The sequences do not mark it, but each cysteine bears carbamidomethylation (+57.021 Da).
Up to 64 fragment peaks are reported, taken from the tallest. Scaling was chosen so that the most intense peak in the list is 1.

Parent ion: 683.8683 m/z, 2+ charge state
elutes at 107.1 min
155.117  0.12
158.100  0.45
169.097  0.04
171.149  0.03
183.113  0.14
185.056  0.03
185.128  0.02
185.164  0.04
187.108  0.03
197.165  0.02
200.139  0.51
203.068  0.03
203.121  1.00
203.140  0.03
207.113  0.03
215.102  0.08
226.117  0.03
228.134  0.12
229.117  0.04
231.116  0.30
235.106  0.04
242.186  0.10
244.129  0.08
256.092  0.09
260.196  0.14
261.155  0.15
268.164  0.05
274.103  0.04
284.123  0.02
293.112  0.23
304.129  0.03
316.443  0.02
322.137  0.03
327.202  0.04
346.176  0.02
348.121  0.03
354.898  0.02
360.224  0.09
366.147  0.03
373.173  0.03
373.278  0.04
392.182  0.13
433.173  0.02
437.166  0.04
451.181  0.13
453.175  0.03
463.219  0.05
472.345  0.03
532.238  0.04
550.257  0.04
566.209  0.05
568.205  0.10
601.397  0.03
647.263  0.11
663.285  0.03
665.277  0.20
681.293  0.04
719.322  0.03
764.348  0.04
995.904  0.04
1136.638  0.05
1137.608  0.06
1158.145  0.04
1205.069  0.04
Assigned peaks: 260.20 y2 +KL | 373.28 y3 +I | 472.35 y4 +V | 601.40 y5 +E | 1136.64 y10 | 231.12 b2 +MV | 532.24 b5 +VDS | 242.19 y2-H2O | 203.12 a2 | 256.09 int(DSA-H2O) | 274.10 int(DSA) | 304.13 int(SAY-H2O) | 322.14 int(SAY) | 373.17 int(VDSA) | 392.18 int(YEV) | 437.17 int(DSAY) | 451.18 int(SAYE) | 463.22 int(AYEV)
Best hit: MVVDSAYEVIKL
Reliability: 65%
Not ruled out: another sequence or form 35%

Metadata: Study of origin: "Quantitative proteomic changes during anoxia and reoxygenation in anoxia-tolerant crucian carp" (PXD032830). Sample details: organism: Carassius carassius. The enzyme used for digestion was trypsin. Note that the instrument was Q Exactive.